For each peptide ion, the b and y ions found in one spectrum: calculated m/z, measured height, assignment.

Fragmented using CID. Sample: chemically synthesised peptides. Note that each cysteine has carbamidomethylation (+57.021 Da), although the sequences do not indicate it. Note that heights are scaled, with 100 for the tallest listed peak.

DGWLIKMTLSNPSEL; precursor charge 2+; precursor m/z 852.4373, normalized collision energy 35
261.145	1	y2
348.177	1	y3
359.135	9	b3
422.723	2	b7 2+
445.229	36	y4
472.219	11	b4
473.247	3	b8 2+
529.789	3	b9 2+
559.272	13	y5
560.289	4	y10 2+
573.305	3	b10 2+
585.303	17	b5
616.831	7	y11 2+
630.326	5	b11 2+
646.304	21	y6
673.373	8	y12 2+
678.853	8	b12 2+
713.398	15	b6
722.369	11	b13 2+
759.388	37	y7
766.413	11	y13 2+
786.890	100	b14 2+
794.924	45	y14 2+
844.439	28	b7
860.436	3	y8
945.486	26	b8
991.477	14	y9
1058.570	37	b9
1119.571	17	y10
1145.602	22	b10
1232.656	10	y11
1259.645	34	b11
1345.740	3	y12
1356.698	1	b12
1443.730	6	b13

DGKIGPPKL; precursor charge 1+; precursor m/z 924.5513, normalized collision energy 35
357.250	6	y3
414.235	2	b4
454.302	50	y4
471.256	2	b5
511.324	62	y5
568.309	5	b6
624.408	30	y6
665.362	1	b7
752.503	11	y7
793.457	54	b8
809.524	100	y8

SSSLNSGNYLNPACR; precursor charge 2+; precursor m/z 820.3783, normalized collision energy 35
335.150	4	y2
375.187	1	b4
406.187	2	y3
489.230	2	b5
503.239	100	y4
504.240	17	y8 2+
576.262	2	b6
617.282	55	y5
633.284	4	b7
689.830	4	y12 2+
730.366	27	y6
733.346	9	y13 2+
747.327	4	b8
776.862	3	y14 2+
893.430	23	y7
910.390	6	b9
1007.473	10	y8
1023.474	12	b10
1064.494	16	y9
1137.517	34	b11
1151.526	15	y10
1234.570	1	b12
1265.569	12	y11
1305.607	2	b13
1465.638	3	b14